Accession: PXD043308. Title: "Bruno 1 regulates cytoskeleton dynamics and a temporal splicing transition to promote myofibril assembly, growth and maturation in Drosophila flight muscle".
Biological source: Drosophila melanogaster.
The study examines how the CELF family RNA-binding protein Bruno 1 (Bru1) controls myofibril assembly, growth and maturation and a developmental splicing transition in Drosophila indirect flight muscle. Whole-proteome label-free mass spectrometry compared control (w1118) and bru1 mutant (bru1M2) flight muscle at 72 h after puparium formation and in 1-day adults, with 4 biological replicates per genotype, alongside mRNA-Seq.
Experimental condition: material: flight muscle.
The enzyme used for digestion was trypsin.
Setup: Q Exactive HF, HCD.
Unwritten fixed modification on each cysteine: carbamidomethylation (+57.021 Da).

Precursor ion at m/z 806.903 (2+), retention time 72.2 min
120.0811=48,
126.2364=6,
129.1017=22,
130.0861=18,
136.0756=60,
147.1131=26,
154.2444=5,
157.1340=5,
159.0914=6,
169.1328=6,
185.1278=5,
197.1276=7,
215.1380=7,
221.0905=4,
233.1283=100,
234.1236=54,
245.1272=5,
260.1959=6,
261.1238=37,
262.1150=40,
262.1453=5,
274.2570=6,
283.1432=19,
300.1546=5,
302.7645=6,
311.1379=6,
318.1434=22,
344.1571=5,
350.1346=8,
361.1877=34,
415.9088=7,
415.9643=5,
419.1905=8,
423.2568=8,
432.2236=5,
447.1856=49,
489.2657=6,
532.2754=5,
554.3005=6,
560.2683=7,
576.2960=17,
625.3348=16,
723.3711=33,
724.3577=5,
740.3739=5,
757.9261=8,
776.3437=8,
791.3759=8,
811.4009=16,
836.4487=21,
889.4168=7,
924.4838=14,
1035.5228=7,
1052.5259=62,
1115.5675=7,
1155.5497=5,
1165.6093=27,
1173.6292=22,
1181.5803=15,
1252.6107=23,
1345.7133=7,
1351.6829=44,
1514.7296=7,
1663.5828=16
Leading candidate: NFVAEQIADAMYLK
Reliability: very high
Lower-ranked matches: nothing close
Chemical formula: C73H113N17O22S; Calculated mass: 1611.7967 Da; Intensity explained: 50%; Backbone bonds with an ion: 12 of 13; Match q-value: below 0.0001; Observed mass: 1611.791 Da
Peak annotations:
120.0811 → immonium F
129.1017 → y1-H2O+
130.0861 → y1-NH3+
136.0756 → immonium Y
147.1131 → y1+
157.1340 → int IA-CO
185.1278 → int IA
234.1236 → a2+
260.1959 → y2+
262.1150 → b2+
300.1546 → int VAE
344.1571 → b3-NH3+
361.1877 → b3+
423.2568 → y3+
432.2236 → b4+
554.3005 → y4+
625.3348 → y5+
740.3739 → y6+
811.4009 → y7+
924.4838 → y8+
1035.5228 → y9-NH3+
1052.5259 → y9+
1181.5803 → y10+
1252.6107 → y11+
1351.6829 → y12+